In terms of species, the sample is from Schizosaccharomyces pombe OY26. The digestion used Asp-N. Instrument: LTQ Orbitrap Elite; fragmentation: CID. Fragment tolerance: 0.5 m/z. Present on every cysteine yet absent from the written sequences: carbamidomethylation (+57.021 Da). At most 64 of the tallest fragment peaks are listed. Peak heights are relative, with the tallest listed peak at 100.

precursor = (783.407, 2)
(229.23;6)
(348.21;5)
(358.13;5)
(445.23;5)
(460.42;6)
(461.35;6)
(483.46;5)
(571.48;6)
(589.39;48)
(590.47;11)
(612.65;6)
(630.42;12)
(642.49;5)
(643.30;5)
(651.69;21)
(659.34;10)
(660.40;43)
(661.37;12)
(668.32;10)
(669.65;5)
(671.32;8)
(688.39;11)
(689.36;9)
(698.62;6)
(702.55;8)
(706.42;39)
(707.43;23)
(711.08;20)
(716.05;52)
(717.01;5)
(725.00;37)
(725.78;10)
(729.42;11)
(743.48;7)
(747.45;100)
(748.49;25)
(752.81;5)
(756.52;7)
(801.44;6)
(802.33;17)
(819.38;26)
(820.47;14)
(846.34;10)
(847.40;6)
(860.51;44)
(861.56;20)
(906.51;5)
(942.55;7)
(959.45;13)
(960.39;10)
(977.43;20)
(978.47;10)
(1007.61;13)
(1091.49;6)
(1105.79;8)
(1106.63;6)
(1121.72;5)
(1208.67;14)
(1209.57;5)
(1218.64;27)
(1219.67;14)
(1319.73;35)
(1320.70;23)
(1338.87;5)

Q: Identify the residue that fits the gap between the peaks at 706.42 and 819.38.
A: Spacing 112.96 -> leucine or isoleucine (L/I), residue mass 113.08.

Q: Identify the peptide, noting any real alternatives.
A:
1. DIESNFISAKLTEV, very strong

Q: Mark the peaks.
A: y3 at 348.21; b3 at 358.13; b4 at 445.23; y5-H2O at 571.48; y5 at 589.39; y5 isotope at 590.47; y6-H2O at 642.49; y6-NH3 at 643.30; y6 at 660.40; y6 isotope at 661.37; b6-H2O at 688.39; b6 at 706.42; b6 isotope at 707.43; b13-H2O 2+ at 716.05; b13 2+ at 725.00; y7-H2O at 729.42; y7 at 747.45; y7 isotope at 748.49; b7-H2O at 801.44; b7-NH3 at 802.33; b7 at 819.38; b7 isotope at 820.47; y8 at 860.51; y8 isotope at 861.56; b8 at 906.51; b9-H2O at 959.45; b9 at 977.43; b9 isotope at 978.47; y9 at 1007.61; y10 at 1121.72; y11 at 1208.67; y11 isotope at 1209.57; b11 at 1218.64; b11 isotope at 1219.67; b12 at 1319.73

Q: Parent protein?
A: Heat shock protein homolog pss1 (pss1, O59838), residues 86 to 99.

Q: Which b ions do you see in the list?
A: b3, b4, b6, b7, b8, b9, b11, b12 and b13.